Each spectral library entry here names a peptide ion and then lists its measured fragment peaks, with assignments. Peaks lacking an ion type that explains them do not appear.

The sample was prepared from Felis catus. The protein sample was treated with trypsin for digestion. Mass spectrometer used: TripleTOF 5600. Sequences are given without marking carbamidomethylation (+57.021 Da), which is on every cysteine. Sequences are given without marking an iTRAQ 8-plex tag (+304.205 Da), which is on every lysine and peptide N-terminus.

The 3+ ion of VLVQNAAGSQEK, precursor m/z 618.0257
243.109  146 internal-QN
305.211  167 whole tag
342.180  52 internal-VQN
376.282  104 a1
404.278  716 b1
451.319  474 y1
517.360  999 b2
562.355  65 y2-H2O
580.356  250 y2
588.439  104 a3
691.396  177 y3-NH3
708.428  73 y3
744.498  318 b4
795.454  86 y4
852.475  83 y5
858.536  94 b5
923.500  136 y6
929.577  323 b6
Conf.: 0.99

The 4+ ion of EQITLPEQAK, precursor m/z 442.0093
305.213  999 whole tag
355.162  218 internal-PEQ
406.262  139 a1
434.254  866 b1
451.319  807 y1
522.351  378 y2
562.310  997 b2
633.381  184 y3-NH3
675.402  174 b3
758.442  218 b4-H2O
776.443  291 b4
Conf.: 0.99

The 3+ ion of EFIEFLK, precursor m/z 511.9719
406.254  114 a1
434.250  999 b1
451.312  645 y1
553.320  285 a2
564.402  124 y2
581.326  518 b2
666.414  132 a3
694.406  221 b3
711.474  114 y3
823.452  430 b4
970.512  108 b5
Conf.: 0.99

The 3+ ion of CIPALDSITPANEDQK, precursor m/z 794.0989
282.182  143 internal-IPA
283.142  262 internal-PAN
305.214  172 whole tag
437.248  136 a1
451.321  707 y1
465.248  594 b1
562.347  272 y2-NH3
578.325  999 b2
579.383  371 y2
694.399  258 y3
746.416  550 b4
859.488  188 b5
937.500  158 y5
974.534  258 b6
1008.536  151 y6
1043.559  362 b7-H2O
1061.558  143 b7
1105.575  435 y7
Conf.: 0.90

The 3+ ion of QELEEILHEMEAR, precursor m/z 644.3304
102.054  137 E immonium
110.072  623 H immonium
158.092  208 y1-NH3
175.118  325 y1
215.139  117 internal-EL-CO
229.129  87 y2-NH3
243.131  94 internal-EL
246.154  702 y2
251.150  180 internal-LH
305.210  171 whole tag
375.195  94 y3
380.195  134 internal-LHE
433.275  642 b1
506.242  620 y4
534.320  136 a2
562.310  911 b2
617.278  107 y5-H2O
635.277  814 y5
647.398  87 a3
675.397  506 b3
755.313  124 y6-NH3
772.346  231 y6
885.422  333 y7
915.456  87 b5-H2O
933.480  999 b5
998.500  141 y8
1046.554  210 b6
1127.547  107 y9
1159.674  103 b7
1256.607  83 y10
Conf.: 0.99

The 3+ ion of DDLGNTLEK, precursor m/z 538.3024
172.070  37 internal-GN
198.085  29 internal-NT-H2O
216.099  29 internal-NT
305.209  37 whole tag
420.235  213 b1
451.315  401 y1
535.263  999 b2
562.353  157 y2-H2O
580.361  363 y2
620.363  42 a3
648.354  192 b3
693.443  114 y3
705.374  182 b4
819.411  333 b5
902.448  47 b6-H2O
920.462  28 b6
Conf.: 0.99